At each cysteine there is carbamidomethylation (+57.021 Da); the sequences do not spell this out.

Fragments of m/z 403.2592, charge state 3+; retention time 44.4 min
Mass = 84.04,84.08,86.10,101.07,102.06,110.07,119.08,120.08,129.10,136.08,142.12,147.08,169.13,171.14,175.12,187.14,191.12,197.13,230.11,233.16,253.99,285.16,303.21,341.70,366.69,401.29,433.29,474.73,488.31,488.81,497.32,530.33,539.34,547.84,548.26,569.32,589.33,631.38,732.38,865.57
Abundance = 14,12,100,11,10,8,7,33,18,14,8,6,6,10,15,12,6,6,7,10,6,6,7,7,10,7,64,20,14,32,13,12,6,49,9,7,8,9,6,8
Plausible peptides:
1. ITQPVLKRPR (confidence 0.90)
Chemical formula: C54H98N18O13
Explained intensity: 57%
Backbone bonds with an ion: 4 of 9
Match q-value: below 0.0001
Neutral mass: 1206.756 Da
Fragment ions: 86.10 (imm L/I); 433.29 (y7^2); 547.84 (y9^2); 488.81 (y8-NH3^2); 175.12 (y1); 84.04 (imm Q-NH3); 497.32 (y8^2); 187.14 (a2); 84.08 (imm K-NH3); 101.07 (imm Q); 865.57 (y7); 230.11 (int(TQ)); 197.13 (b2-H2O); 539.34 (y4-NH3)

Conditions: The study covers Homo sapiens and Mus musculus. Proteins were digested with trypsin. Data were collected on Q Exactive.